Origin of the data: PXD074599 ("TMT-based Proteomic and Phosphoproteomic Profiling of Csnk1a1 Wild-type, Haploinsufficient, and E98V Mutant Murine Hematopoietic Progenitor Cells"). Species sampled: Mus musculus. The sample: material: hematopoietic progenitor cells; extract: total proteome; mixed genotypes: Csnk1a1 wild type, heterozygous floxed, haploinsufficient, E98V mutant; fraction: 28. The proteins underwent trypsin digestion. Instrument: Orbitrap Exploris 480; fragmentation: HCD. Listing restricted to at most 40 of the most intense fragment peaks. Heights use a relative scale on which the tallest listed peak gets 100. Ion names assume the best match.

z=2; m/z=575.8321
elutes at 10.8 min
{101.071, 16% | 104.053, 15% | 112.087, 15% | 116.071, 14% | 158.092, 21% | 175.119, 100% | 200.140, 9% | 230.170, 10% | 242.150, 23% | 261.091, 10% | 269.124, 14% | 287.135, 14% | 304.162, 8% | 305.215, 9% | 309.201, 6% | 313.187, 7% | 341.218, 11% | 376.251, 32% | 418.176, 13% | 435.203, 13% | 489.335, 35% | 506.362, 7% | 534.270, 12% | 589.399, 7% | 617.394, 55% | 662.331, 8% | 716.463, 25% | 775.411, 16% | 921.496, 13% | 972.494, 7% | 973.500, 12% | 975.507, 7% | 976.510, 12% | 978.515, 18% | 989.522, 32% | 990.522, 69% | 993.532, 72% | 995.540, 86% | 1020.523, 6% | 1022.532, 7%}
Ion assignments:
175.119 → y1
304.162 → y2
435.203 → y3
534.270 → y4
662.331 → y5
775.411 → y6
376.251 → b1
489.335 → b2
617.394 → b3
716.463 → b4
158.092 → y1-NH3
287.135 → y2-NH3
418.176 → y3-NH3
589.399 → a3
242.150 → internal LQ
261.091 → internal ME
341.218 → internal LQV
101.071 → Imm-Q
104.053 → Imm-M
112.087 → Imm-R-NH3
305.215 → tag ion
Candidate peptides:
#1 [+304.2071]-ALQVMER: 99%
Elemental formula: C43[13C]7H88N12[15N]2O14S; Monoisotopic mass: 1149.6501 Da; Mass error: -0.4 ppm; Share of listed intensity explained: 53%; Bond coverage: 6 of 6; Protein match: Small ribosomal subunit protein mS27 (Mrps27, Q8BK72); Protein positions: 259-265; Species: Mus musculus